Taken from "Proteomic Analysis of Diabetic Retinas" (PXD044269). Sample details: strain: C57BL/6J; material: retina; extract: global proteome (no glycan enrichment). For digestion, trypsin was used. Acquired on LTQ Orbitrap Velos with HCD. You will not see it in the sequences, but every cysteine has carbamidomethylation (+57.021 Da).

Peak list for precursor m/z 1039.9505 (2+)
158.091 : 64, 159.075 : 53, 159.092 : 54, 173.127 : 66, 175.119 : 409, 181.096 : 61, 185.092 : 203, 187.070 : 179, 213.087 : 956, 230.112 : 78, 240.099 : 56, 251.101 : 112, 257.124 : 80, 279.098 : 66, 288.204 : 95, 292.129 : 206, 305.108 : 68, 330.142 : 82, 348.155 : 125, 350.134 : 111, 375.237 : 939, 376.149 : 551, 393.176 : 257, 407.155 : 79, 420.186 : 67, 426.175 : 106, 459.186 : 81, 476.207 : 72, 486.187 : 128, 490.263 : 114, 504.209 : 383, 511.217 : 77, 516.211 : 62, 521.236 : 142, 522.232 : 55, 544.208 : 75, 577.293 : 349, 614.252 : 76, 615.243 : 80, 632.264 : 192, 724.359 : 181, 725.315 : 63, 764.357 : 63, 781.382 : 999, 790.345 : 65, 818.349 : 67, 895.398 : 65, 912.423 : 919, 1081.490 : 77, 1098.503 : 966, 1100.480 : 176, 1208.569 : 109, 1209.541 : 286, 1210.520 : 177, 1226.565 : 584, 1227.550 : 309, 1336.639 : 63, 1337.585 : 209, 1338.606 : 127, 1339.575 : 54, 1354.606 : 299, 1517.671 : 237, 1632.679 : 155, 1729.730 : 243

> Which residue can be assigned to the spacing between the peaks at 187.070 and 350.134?
Observed 163.064, residue mass 163.063, matched to tyrosine (Y).

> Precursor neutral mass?
The calculation (m/z − 1.00728) × 2 returns 2077.886 Da.

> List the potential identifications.
GEYPDYQQWMGFSDSIR (prob. 0.99)

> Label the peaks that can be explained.
175.119 y1 | 288.204 y2 | 375.237 y3 | 490.263 y4 | 577.293 y5 | 724.359 y6 | 781.382 y7 | 912.423 y8 | 1098.503 y9 | 1226.565 y10 | 1354.606 y11 | 1517.671 y12 | 1632.679 y13 | 1729.730 y14 | 187.070 b2 | 350.134 b3 | 158.091 y1-NH3 | 764.357 y7-NH3 | 895.398 y8-NH3 | 1081.490 y9-NH3 | 1208.569 y10-H2O | 1209.541 y10-NH3 | 1337.585 y11-NH3 | 544.208 b5-H2O | 159.075 a2 | 185.092 int(PD-CO) | 213.087 int(PD) | 251.101 int(DY-CO) | 257.124 int(QQ) | 279.098 int(DY) | 292.129 int(YQ) | 376.149 int(YPD) | 407.155 int(DYQ) | 420.186 int(YQQ) | 504.209 int(PDYQ) | 632.264 int(PDYQQ) | 818.349 int(PDYQQW) | 159.092 W immonium